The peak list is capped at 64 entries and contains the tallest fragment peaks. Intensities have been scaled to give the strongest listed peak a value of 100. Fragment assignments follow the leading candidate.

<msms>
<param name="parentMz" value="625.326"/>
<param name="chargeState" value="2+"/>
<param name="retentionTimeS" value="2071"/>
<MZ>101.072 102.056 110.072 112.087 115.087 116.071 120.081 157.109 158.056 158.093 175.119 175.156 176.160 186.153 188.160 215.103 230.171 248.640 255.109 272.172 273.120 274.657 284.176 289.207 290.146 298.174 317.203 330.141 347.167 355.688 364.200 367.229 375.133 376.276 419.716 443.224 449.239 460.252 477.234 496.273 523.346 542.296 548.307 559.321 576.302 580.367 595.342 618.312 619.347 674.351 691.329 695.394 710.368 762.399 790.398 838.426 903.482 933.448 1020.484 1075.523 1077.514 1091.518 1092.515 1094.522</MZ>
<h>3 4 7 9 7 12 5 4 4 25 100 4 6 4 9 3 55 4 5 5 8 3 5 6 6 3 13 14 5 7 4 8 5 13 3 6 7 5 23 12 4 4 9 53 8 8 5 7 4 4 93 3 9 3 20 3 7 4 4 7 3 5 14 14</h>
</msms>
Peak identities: 175.119 [y(1)+ +R]; 290.146 [y(2)+ +D]; 347.167 [y(3)+ +G]; 460.252 [y(4)+ +L]; 559.321 [y(5)+ +V]; 674.351 [y(6)+ +D]; 933.448 [y(8)+ +C[Carbamidomethyl]V]; 317.203 [b(1)+ +[TMT6plex]-S]; 477.234 [b(2)+ +C[Carbamidomethyl]]; 576.302 [b(3)+ +V]; 691.329 [b(4)+ +D]; 790.398 [b(5)+ +V]; 903.482 [b(6)+ +L]; 1075.523 [b(8)+ +GD]; 157.109 [y(1)-H2O+]; 158.093 [y(1)-NH3+]; 273.120 [y(2)-NH3+]; 330.141 [y(3)-NH3+]; 443.224 [y(4)-NH3+]; 542.296 [y(5)-NH3+]; 289.207 [a(1)+]; 449.239 [a(2)+]; 548.307 [a(3)+]; 762.399 [a(5)+]; 215.103 [VD internal]; 375.133 [C[Carbamidomethyl]VD internal]; 112.087 [Imm-R-NH3]; 230.171 [intact tag]
Rank 1: [TMT6plex]-SC[Carbamidomethyl]VDVLGDR
Confidence: 0.99
Mods: a TMT 6/10/11-plex tag on the N-terminus and carbamidomethylation on C2 | Chemical formula: C48[13C]4H89N14[15N]O18S | Intensity explained: 69% | Backbone bonds with an ion: 8 of 8 | Protein match: Complement component C9 (C9, P06683) | Position in protein: 75-83 | Taxon: Mus musculus

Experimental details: This sample is of Mus musculus origin. Sample conditions: strain: C57BL/6 background; material: tibialis anterior muscle; health: mixed: healthy and Duchenne muscular dystrophy models; time: 80 weeks of age; multiplexed genotypes: wild type, mdx, mdx52 (3 mice each); fraction: IEF fraction 27. Protein digestion was performed with trypsin. The instrument was Q Exactive, and the fragmentation method was HCD.